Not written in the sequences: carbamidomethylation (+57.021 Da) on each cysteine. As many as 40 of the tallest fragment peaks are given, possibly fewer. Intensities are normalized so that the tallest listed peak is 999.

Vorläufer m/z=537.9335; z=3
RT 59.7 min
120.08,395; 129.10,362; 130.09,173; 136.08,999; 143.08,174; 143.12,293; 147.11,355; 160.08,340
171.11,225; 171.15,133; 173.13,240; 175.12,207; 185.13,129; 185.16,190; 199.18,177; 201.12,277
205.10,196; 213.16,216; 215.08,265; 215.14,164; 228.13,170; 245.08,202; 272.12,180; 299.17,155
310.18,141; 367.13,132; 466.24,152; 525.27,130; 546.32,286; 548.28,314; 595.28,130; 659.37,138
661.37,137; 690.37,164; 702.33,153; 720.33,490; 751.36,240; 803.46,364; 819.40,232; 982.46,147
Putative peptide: MTVVQAYVGDTHYK
ID confidence: good, 90%
PTMs: none
Molecular formula: C72H110N18O22S
Precursor error: +1.5 ppm
Bond coverage: 6 of 13
From protein: Calcium-transporting ATPase (LOC127372151, A0A8C4IHK8)
Position in protein: 478-491
Taxon: Dicentrarchus labrax
Residues whose order the peaks leave open: M1-A6, G9-D10, T11-H12
Marked peaks:
y1+: 147.11
y2+: 310.18
y4+: 548.28
y6+: 720.33
y7+: 819.40
y8+: 982.46
y1-H2O+: 129.10
y1-NH3+: 130.09
b2-H2O+: 215.08
a2+: 205.10
int VGD: 272.12
int VQA: 299.17
immonium Y: 136.08

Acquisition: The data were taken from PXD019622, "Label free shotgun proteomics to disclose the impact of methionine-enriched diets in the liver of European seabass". The sample material stems from Dicentrarchus labrax. Sample details: material: liver; time: 85 days of feeding. Protein cleavage by trypsin. Data acquired on Q Exactive.